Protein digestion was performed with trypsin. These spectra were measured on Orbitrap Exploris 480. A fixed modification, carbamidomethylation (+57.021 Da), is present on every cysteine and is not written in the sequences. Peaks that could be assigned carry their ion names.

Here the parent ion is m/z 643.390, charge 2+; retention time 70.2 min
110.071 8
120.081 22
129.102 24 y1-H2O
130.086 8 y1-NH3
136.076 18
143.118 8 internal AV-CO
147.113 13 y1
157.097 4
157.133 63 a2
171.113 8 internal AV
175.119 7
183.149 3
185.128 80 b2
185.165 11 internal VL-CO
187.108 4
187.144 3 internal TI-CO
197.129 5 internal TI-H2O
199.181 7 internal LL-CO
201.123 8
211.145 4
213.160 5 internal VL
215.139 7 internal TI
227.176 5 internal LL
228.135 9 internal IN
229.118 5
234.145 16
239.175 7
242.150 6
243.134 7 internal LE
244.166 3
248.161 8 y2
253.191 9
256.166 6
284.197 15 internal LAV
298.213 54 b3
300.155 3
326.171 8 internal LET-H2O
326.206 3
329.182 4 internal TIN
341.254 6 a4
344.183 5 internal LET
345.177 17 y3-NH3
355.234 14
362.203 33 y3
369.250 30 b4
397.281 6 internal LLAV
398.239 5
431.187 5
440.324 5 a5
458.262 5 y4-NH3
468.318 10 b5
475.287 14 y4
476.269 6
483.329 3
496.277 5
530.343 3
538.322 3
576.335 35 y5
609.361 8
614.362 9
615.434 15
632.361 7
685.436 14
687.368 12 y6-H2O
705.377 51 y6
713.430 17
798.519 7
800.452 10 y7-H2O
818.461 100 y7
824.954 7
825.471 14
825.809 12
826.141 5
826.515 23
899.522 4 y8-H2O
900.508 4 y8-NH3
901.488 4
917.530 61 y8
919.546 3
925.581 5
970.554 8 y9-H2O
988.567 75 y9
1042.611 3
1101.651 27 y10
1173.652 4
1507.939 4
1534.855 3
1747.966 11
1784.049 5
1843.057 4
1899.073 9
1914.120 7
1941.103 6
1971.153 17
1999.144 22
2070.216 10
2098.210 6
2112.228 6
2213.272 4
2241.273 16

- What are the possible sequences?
  ALLAVLETINTK
How sure: 0.99

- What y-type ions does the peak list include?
  y1, y2, y3, y4, y5, y6, y7, y8, y9 and y10.